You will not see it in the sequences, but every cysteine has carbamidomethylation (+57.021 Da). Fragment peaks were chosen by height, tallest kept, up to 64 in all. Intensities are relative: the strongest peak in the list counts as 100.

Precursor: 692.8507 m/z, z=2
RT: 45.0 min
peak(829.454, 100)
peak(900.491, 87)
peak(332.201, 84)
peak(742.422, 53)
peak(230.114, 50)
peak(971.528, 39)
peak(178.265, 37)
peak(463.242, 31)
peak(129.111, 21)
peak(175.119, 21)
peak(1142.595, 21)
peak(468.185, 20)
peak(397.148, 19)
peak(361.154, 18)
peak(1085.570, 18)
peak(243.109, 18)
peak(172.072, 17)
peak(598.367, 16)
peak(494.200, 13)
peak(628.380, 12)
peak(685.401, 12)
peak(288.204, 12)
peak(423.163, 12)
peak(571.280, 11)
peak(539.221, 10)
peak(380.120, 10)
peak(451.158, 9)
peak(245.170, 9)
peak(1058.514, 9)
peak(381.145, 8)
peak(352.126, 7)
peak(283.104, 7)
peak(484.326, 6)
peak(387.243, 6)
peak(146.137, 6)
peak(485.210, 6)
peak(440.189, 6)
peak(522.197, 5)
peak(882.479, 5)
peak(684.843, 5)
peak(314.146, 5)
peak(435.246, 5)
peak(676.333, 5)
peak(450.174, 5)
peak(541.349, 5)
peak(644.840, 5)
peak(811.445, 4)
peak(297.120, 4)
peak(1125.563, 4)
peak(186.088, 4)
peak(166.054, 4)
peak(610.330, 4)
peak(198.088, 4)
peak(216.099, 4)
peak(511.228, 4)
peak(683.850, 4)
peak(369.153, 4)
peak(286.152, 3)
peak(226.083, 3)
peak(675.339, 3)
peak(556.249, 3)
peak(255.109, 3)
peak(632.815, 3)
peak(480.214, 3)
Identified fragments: 172.072 b2, 175.119 y1, 186.088 int NA, 198.088 int ASG-18, 216.099 int ASG, 226.083 b3-17, 230.114 int AAS, 243.109 b3, 283.104 b4-17, 288.204 y2, 314.146 int AGNA, 397.148 b5-17, 468.185 b6-17, 484.326 y4, 485.210 b6, 539.221 b7-17, 541.349 y5, 556.249 b7, 598.367 y6, 683.850 precursor-18^2, 685.401 y7, 742.422 y8, 811.445 y9-18, 829.454 y9, 882.479 y10-18, 900.491 y10, 971.528 y11, 1085.570 y12, 1125.563 y13-17, 1142.595 y13
Match: GNAGNAASGSGGPVLR (98%)
Modified residues: none
Formula: C55H93N21O21
Calculated monoisotopic mass: 1383.6855 Da
Error: +1.0 ppm
Matched intensity: 61%
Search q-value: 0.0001
Taxon: Rhizobium etli

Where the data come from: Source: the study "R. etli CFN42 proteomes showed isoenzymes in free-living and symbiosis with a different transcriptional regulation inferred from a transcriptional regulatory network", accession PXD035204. Derived from Rhizobium etli CFN 42. Recorded for this sample: strain: CFN42; material: free-living cells; setting: free-living culture; time: 6 h growth; medium: minimal medium with ammonium chloride and succinate. The digestion used trypsin. Instrument: LTQ, HCD.